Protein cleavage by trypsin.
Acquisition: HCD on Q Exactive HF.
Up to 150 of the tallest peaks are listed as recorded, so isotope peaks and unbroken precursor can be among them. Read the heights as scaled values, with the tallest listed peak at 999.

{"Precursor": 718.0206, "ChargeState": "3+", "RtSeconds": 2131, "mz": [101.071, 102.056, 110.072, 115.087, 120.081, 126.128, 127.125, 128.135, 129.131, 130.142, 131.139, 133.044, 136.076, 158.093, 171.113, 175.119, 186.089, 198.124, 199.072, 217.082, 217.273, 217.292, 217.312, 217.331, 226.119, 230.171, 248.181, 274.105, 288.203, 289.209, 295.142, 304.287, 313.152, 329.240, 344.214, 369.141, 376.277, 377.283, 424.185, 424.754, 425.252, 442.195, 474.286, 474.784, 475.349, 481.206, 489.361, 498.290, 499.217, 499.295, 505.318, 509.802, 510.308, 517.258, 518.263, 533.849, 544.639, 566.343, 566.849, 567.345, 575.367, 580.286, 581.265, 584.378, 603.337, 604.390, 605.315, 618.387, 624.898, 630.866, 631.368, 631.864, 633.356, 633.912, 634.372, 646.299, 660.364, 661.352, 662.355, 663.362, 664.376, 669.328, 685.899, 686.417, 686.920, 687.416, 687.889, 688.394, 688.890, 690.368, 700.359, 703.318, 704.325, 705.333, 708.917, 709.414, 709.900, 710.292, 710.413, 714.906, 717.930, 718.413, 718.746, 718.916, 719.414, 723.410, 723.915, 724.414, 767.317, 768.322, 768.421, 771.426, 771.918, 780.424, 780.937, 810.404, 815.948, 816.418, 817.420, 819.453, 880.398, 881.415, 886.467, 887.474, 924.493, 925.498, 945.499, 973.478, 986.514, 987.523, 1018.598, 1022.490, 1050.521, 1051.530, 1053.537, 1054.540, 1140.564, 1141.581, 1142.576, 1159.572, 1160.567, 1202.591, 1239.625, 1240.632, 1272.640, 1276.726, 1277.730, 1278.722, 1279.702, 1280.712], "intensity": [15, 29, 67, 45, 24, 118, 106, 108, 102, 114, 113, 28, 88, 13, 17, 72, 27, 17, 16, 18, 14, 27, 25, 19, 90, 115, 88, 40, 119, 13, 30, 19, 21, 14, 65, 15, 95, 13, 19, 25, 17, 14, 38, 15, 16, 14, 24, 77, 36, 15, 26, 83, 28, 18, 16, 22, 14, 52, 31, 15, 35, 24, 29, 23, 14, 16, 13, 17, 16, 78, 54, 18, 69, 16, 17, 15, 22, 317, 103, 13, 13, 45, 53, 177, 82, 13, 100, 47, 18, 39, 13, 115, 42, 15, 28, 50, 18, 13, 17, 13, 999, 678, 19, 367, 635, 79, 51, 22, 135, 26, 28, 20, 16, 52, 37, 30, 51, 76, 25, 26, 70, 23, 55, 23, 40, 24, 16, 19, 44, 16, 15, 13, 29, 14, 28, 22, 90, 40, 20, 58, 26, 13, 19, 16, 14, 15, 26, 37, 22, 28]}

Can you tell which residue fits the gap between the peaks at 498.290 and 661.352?
The two peaks differ by 163.062; this matches tyrosine (Y), residue mass 163.063.

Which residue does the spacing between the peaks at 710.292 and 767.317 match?
Delta = 57.025; match: glycine (G) (residue mass 57.021).

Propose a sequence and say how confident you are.
1) (tmt)-NPGYPQSEGLLGEC(cam)M(ox)VR: confident

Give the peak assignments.
- immonium Q, 101.071
- immonium E, 102.056
- reporter, 126.128
- reporter, 127.125
- reporter, 128.135
- reporter, 129.131
- reporter, 130.142
- reporter, 131.139
- immonium C(cam), 133.044
- immonium Y, 136.076
- y1-NH3, 158.093
- y1, 175.119
- intact tag, 230.171
- int SEG, 274.105
- int PQS-H2O, 295.142
- int PQS, 313.152
- b1, 344.214
- int PQSE, 442.195
- b3, 498.290
- int PQSEG, 499.217
- b3 isotope, 499.295
- y4-CH4SO, 517.258
- y10-H2O++, 581.265
- a4, 633.356
- y5-CH4SO, 646.299
- b4, 661.352
- b4 isotope, 662.355
- b4 2nd isotope, 663.362
- y6-CH4SO, 703.318
- y6-CH4SO isotope, 704.325
- y6-CH4SO 2nd isotope, 705.333
- y5, 710.292
- y6, 767.317
- y6 isotope, 768.322
- y7, 880.398
- b6, 886.467
- b6 isotope, 887.474
- a7, 945.499
- b7, 973.478
- y9-CH4SO, 986.514
- y9-CH4SO isotope, 987.523
- y9, 1050.521
- y9 isotope, 1051.530
- b9, 1159.572
- b9 isotope, 1160.567
- y11-CH4SO, 1202.591
- b10, 1272.640

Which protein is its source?
Endophilin-A2 (Sh3gl1, O35964), residues 83 to 99.